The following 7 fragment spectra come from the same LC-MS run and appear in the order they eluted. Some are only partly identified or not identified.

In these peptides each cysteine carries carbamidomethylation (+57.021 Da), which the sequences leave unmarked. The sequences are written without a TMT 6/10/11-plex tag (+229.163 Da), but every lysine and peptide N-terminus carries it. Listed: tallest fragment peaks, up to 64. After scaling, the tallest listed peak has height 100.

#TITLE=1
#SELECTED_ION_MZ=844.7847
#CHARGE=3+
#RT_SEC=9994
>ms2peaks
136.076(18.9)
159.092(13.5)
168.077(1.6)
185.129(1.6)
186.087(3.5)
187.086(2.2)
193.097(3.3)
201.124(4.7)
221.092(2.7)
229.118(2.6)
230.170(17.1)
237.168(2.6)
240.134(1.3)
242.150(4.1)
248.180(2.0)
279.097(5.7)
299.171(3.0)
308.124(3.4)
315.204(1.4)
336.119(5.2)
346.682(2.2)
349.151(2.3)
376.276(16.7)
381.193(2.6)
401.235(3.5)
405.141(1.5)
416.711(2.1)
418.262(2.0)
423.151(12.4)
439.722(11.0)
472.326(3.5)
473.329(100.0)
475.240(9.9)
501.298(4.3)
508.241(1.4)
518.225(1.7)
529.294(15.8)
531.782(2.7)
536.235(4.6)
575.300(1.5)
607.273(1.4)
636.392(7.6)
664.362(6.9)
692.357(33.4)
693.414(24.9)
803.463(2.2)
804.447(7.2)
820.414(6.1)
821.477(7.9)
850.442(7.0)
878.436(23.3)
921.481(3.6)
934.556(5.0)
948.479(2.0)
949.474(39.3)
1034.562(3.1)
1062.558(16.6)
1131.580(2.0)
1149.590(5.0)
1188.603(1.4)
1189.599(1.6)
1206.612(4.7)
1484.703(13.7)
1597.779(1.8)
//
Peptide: GNQYWALSGYDILQGYPK at M+1 (0.99)
Modified residues: only the fixed ones | Monoisotopic mass: 2530.3262 Da | Cleavages seen: 15 of 17 | From protein: Neutrophil collagenase (MMP8, P22894) | Species: Homo sapiens | Residues the ladder does not order: G1-N2, Y10-D11
Fragment annotation: 473.33: y2, 949.47: b6, 692.36: b4, 693.41: y4, 878.44: b5, 136.08: immonium Y, 230.17: intact tag, 376.28: y1, 1062.56: b7, 529.29: b3, 1484.70: b11, 159.09: immonium W, 423.15: int. SGYD, 821.48: y5, 636.39: y3, 804.45: y5-NH3, 850.44: a5, 664.36: a4, 279.10: int. YD, 336.12: int. GYD, 934.56: y6, 1149.59: b8, 1206.61: b9, 201.12: int. LS, 501.30: a3, 242.15: int. LQ, 921.48: a6, 401.24: b2, 186.09: int. QG, 308.12: int. SGY, 193.10: int. GY-CO, 1034.56: a7, 299.17: int. LQG, 221.09: int. GY, 229.12: int. DI, 237.17: y2^2, 349.15: int. QGY, 1131.58: b8-H2O, 1597.78: b12, 1189.60: b9-H2O iso1, 185.13: int. AL, 1188.60: b9-H2O

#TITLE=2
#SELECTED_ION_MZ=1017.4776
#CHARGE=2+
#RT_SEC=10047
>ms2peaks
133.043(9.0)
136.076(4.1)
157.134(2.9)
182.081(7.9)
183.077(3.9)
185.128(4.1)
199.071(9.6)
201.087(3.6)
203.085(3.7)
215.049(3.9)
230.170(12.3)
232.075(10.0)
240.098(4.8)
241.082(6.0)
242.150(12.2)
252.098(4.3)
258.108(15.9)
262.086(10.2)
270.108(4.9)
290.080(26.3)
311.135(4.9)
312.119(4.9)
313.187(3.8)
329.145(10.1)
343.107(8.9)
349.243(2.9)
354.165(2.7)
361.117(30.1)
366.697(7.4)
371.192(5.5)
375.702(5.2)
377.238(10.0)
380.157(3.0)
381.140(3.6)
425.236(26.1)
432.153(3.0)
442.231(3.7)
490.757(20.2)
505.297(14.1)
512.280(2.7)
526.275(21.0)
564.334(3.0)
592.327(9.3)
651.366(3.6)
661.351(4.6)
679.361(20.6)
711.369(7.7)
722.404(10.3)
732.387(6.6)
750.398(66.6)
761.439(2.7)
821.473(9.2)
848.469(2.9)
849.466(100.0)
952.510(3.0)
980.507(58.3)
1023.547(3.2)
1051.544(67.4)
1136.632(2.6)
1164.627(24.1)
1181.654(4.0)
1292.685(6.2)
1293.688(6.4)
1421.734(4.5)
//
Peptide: FQSSAVMALQEACEAY (0.99)
Modified residues: only the fixed ones | Monoisotopic mass: 2032.9437 Da | Cleavages seen: 12 of 15 | From protein: Histone H3.1 (H3C1, P68431) | Species: Homo sapiens | Residues the ladder does not order: A12-A15
Fragment annotation: 849.47: b6, 1051.54: b8, 750.40: b5, 980.51: b7, 361.12: int. EAC, 290.08: int. CE, 1164.63: b9, 679.36: b4, 258.11: int. QE, 505.30: b2, 230.17: intact tag, 242.15: int. LQ, 722.40: a5, 262.09: int. CE-CO, 329.15: int. QEA, 377.24: b1, 232.08: int. AC, 592.33: b3, 821.47: a6, 133.04: immonium C(cam), 343.11: int. EAC-H2O, 182.08: y1, 732.39: b5-H2O, 1293.69: b10 iso1, 1292.69: b10, 371.19: int. LQE, 311.14: int. QEA-H2O, 240.10: int. QE-H2O, 661.35: b4-H2O, 1421.73: b11, 136.08: immonium Y, 185.13: int. AL, 183.08: int. EA-H2O, 313.19: int. ALQ, 203.09: int. MA, 442.23: int. ALQE, 651.37: a4, 201.09: int. EA, 1023.55: a8, 952.51: a7, 564.33: a3, 432.15: int. ACEA, 349.24: a1, 157.13: int. AL-CO, 1136.63: a9

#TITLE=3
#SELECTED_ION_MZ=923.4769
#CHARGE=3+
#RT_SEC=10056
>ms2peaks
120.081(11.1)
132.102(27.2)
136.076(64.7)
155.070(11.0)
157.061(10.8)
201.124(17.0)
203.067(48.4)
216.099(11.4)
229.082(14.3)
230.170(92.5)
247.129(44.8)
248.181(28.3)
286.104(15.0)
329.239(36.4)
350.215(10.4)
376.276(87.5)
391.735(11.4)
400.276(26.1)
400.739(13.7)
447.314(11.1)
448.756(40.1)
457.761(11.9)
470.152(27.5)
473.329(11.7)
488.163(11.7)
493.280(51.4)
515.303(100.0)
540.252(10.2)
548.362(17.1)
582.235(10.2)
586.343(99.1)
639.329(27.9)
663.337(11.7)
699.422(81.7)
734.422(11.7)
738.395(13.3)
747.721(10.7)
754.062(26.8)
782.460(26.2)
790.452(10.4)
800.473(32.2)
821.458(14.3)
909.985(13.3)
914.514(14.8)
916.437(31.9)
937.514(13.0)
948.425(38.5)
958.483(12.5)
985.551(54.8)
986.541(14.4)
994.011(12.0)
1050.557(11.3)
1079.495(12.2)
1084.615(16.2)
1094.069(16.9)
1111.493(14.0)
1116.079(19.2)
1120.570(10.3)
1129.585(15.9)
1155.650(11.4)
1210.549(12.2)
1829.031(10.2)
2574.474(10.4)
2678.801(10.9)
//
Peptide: VADALTNAVAHVDDM[Oxidation]PNALSALSDL (0.80); alternatively VADALTNAVAHVDDMP[Oxidation]NALSALSDL (0.10)
The peaks do not settle the modification site.
From protein: Hemoglobin subunit alpha (HBA1, P69905) | Species: Homo sapiens
Fragment annotation (top candidate): 515.30: b3, 586.34: b4, 230.17: intact tag, 699.42: b5, 985.55: b8, 247.13: y2, 329.24: b1, 800.47: b6, 132.10: y1, 782.46: b6-H2O, 400.28: b2, 1084.62: b9, 914.51: b7, 1155.65: b10

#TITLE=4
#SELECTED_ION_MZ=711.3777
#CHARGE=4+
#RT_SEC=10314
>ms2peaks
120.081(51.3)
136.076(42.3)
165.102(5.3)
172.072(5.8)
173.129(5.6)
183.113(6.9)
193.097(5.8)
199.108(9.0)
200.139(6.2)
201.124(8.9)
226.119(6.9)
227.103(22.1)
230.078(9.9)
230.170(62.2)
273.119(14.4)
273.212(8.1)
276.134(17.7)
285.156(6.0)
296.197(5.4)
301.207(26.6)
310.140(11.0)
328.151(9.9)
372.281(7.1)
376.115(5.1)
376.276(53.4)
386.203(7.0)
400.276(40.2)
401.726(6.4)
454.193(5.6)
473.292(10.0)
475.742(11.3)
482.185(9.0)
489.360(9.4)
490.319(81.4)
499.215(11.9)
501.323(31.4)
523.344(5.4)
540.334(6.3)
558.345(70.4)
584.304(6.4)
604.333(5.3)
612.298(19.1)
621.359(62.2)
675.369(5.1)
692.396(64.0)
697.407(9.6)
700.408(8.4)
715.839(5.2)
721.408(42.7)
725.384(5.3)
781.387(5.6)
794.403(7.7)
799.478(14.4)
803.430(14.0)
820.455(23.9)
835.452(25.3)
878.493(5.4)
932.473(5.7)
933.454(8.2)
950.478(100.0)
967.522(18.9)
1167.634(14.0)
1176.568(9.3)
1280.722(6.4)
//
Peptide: AVTGYNDPETGNIISLFQAMNK at M+1 (0.99)
Modified residues: only the fixed ones | Monoisotopic mass: 2840.4784 Da | Cleavages seen: 17 of 21 | From protein: Desmoplakin (DSP, P15924) | Species: Homo sapiens | Residues the ladder does not order: P8-E9, T10-N12, S15-L16
Fragment annotation: 950.48: b7, 490.32: y2, 558.35: b4, 692.40: y4, 621.36: y3, 230.17: intact tag, 376.28: y1, 120.08: immonium F, 721.41: b5, 136.08: immonium Y, 400.28: b2, 501.32: b3, 301.21: b1, 835.45: b6, 820.46: y5, 227.10: int. PE, 612.30: int. PETGNI, 967.52: y6, 276.13: int. FQ, 273.12: int. TGN, 1167.63: y8, 803.43: y5-NH3, 499.22: int. PETGN, 310.14: int. PET-H2O, 473.29: y2-NH3, 230.08: int. ND, 328.15: int. PET, 697.41: y10^2, 1176.57: b9, 199.11: int. PE-CO, 201.12: int. VT, 933.45: b7-NH3, 273.21: a1, 372.28: a2, 386.20: int. TGNI, 183.11: int. VT-H2O, 1280.72: y9, 540.33: b4-H2O, 285.16: int. GNI, 172.07: int. GN, 932.47: b7-H2O, 173.13: int. VT-CO, 604.33: y3-NH3, 675.37: y4-NH3

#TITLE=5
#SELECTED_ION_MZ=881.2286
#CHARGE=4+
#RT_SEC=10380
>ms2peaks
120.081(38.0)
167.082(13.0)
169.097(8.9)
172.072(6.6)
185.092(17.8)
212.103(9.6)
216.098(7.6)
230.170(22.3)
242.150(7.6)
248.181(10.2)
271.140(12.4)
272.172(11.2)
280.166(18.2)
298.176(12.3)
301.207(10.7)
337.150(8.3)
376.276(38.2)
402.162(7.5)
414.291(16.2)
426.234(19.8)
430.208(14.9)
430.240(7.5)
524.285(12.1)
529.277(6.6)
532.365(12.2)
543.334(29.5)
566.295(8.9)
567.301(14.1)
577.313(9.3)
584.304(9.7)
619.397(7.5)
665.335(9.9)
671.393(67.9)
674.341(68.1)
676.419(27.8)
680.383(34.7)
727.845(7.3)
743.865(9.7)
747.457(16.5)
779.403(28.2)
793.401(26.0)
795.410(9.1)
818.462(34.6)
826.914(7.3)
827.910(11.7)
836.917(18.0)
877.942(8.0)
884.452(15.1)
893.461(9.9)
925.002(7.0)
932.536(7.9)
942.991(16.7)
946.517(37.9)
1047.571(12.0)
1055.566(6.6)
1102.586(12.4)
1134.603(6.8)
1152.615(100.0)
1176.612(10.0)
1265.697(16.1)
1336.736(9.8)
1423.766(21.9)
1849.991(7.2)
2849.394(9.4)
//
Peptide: AIEQFQTENGVLLPSLQSALPFLDLHGTPR at M+1 (0.90)
Modified residues: only the fixed ones | Monoisotopic mass: 3519.8929 Da | Cleavages seen: 19 of 29 | From protein: Negative elongation factor B (NELFB, Q8WX92) | Species: Homo sapiens | Residues the ladder does not order: N9-L13, P14-Q17, F22-L23, G27-T28, P29-R30
Fragment annotation: 1152.62: y10, 671.39: b4, 120.08: immonium F, 946.52: b6, 680.38: y6, 818.46: b5, 543.33: b3, 230.17: intact tag, 1423.77: y13, 426.23: int. PSLQ, 280.17: int. LPS-H2O, 185.09: int. PS, 414.29: b2, 1265.70: y11, 567.30: y5, 167.08: int. PS-H2O, 271.14: int. NGV, 298.18: int. LPS, 1047.57: b7, 272.17: y2, 301.21: b1, 1176.61: b8, 1336.74: y12, 584.30: int. PSLQSA, 795.41: y7, 216.10: int. QS, 242.15: int. LQ, 402.16: int. TENG, 430.24: y4, 925.00: y17^2, 1134.60: y10-H2O, 172.07: int. NG, 1055.57: y9

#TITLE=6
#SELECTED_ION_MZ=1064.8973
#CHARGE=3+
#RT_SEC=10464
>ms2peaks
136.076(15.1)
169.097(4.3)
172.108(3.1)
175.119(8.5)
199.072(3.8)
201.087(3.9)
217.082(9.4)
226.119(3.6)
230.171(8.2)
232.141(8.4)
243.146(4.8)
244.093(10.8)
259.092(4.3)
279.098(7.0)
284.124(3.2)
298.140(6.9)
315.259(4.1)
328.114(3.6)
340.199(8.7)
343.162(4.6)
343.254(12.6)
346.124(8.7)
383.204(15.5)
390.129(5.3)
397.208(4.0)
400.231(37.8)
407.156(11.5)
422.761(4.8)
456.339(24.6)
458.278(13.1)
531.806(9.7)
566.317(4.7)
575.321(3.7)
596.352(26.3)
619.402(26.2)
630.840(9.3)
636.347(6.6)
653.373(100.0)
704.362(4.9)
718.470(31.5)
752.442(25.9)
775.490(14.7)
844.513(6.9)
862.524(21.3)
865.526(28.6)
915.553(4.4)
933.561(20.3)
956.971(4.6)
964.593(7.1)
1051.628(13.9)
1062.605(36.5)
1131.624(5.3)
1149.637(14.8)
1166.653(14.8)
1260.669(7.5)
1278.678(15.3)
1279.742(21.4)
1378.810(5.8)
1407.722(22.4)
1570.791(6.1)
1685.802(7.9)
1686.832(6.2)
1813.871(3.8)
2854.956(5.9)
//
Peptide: IIYVGSAESEEYDQVLDSVLVGPVPAGR at M+1 (0.90)
Modified residues: only the fixed ones | Monoisotopic mass: 3190.6601 Da | Cleavages seen: 25 of 27 | Residues the ladder does not order: P23-V24, P25-A26
Fragment annotation: 653.37: y7, 400.23: y4, 1062.61: b8, 718.47: b4, 865.53: y9, 596.35: y6, 619.40: b3, 752.44: y8, 456.34: b2, 1407.72: b11, 1279.74: y13, 862.52: b6, 933.56: b7, 383.20: y4-NH3, 1278.68: b10, 136.08: immonium Y, 1149.64: b9, 1166.65: y12, 775.49: b5, 1051.63: y11, 343.25: b1, 407.16: int. YDQ, 244.09: int. DQ, 217.08: int. ES, 346.12: int. ESE, 175.12: y1, 232.14: y2, 230.17: intact tag, 1685.80: b13, 1260.67: b10-H2O, 964.59: y10, 279.10: int. YD, 844.51: b6-H2O, 636.35: y7-NH3, 1570.79: b12, 1378.81: y14, 1131.62: b9-H2O, 343.16: int. DQV, 915.55: b7-H2O, 259.09: int. EE, 169.10: int. PA, 315.26: a1, 201.09: int. AE, 199.07: int. ES-H2O, 1813.87: b14, 575.32: y12-NH3^2, 226.12: int. PAG, 328.11: int. ESE-H2O

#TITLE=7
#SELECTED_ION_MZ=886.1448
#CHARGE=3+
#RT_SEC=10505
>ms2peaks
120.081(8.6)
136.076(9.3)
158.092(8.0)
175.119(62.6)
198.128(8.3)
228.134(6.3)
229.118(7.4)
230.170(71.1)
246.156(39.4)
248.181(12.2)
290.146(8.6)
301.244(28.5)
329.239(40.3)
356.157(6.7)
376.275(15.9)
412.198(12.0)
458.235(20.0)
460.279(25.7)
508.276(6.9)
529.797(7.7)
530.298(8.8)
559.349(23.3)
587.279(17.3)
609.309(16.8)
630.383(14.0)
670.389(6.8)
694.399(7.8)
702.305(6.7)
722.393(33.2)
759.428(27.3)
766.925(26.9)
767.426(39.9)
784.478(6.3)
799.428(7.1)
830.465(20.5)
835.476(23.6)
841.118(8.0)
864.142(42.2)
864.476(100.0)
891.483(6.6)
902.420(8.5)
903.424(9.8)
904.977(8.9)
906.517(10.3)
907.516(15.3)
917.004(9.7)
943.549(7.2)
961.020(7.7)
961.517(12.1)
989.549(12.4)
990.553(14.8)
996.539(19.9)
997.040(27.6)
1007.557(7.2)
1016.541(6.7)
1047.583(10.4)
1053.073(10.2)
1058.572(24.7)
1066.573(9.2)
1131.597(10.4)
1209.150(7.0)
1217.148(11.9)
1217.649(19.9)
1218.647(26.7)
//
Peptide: VMVAEALDISRETYLAILM[Oxidation]DR at M+2 (0.99)
Modified residues: oxidation on M19 | Monoisotopic mass: 2653.4022 Da | Cleavages seen: 13 of 20 | From protein: Succinate--CoA ligase [GDP-forming] subunit beta, mitochondrial (SUCLG2, Q96I99) | Species: Homo sapiens | Residues the ladder does not order: I9-L15, L18-M19
Fragment annotation: 864.48: parent-CH4SO^3 iso1, 230.17: intact tag, 175.12: y1, 864.14: parent-CH4SO^3, 329.24: b1, 301.24: a1, 997.04: b16^2 iso1, 759.43: b5, 460.28: b2, 1058.57: b8, 559.35: b3, 830.47: b6, 996.54: b16^2, 630.38: b4, 961.52: b15^2 iso1, 1047.58: y9-CH4SO, 1053.07: b17^2, 136.08: immonium Y, 290.15: y2, 158.09: y1-NH3, 961.02: b15^2, 943.55: b7, 670.39: y6-CH4SO

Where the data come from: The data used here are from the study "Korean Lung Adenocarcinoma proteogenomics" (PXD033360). This one is from Homo sapiens. Sample conditions: material: lung tissue; clinical group: never-smoker lung adenocarcinoma without EGFR or ALK alteration; extract: tryptic peptides, high-pH reversed-phase fraction, global proteome; fraction: 10. Peptides were generated by digestion with trypsin. The instrument in this experiment was Q Exactive; ions were fragmented by HCD.